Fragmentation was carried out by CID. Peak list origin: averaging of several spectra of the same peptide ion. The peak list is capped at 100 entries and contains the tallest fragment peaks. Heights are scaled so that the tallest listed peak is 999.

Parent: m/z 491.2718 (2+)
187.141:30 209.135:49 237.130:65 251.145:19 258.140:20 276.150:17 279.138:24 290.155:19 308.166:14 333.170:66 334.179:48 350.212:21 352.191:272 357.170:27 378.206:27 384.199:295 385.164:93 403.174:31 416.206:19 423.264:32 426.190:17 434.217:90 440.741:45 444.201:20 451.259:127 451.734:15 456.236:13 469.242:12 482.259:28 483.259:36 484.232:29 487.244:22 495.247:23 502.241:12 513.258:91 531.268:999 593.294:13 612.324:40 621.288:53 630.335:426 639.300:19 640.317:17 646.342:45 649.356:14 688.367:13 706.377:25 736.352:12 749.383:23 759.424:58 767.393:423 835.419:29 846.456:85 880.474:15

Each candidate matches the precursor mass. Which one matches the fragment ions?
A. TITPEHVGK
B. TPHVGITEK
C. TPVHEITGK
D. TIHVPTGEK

TIHVPTGEK, choice D.

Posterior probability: 0.99
Assignments: 531.268 is y5; 630.335 is y6; 767.393 is y7; 384.199 is y7++; 352.191 is b3; 451.259 is b4; 385.164 is int(PTGE); 513.258 is y5-H2O; 434.217 is y4; 333.170 is y3; 237.130 is int(HV); 209.135 is int(HV-CO); 334.179 is b3-H2O; 440.741 is y8++; 612.324 is y6-H2O; 423.264 is a4; 187.141 is a2; 835.419 is b8; 482.259 is precursor-H2O++; 706.377 is b7; 749.383 is y7-H2O; 350.212 is int(IHV); 258.140 is y2-H2O; 251.145 is int(IH); 416.206 is y4-H2O; 276.150 is y2; 880.474 is y8; 649.356 is b6; 688.367 is b7-H2O